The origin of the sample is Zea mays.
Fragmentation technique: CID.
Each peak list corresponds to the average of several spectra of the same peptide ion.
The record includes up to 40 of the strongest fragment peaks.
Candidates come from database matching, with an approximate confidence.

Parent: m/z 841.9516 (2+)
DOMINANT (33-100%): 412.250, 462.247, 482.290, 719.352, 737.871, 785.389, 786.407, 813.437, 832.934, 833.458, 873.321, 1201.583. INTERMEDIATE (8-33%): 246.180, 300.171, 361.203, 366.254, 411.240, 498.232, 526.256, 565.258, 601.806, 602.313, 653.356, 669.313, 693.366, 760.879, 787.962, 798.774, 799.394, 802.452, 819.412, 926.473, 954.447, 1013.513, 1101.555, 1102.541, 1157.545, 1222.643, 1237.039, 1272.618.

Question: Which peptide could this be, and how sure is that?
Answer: LPSLATSEAHTITDVK (prob. 99%)

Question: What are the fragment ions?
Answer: 246.180 y2; 361.203 y3; 462.247 y4; 813.437 y7; 1013.513 y9; 1201.583 y11; 1272.618 y12; 693.366 y13^2; 785.389 y15^2; 482.290 b5; 799.394 b8; 719.352 b14^2; 602.313 b12-H2O^2; 832.934 parent-H2O^2

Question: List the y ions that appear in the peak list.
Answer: y2, y3, y4, y7, y9, y11, y12, y13 and y15.

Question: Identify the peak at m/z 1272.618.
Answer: m/z 1272.618 represents y12, namely the last 12 residues (ATSEAHTITDVK), charge 1+.

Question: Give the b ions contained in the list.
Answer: b5, b8 and b14.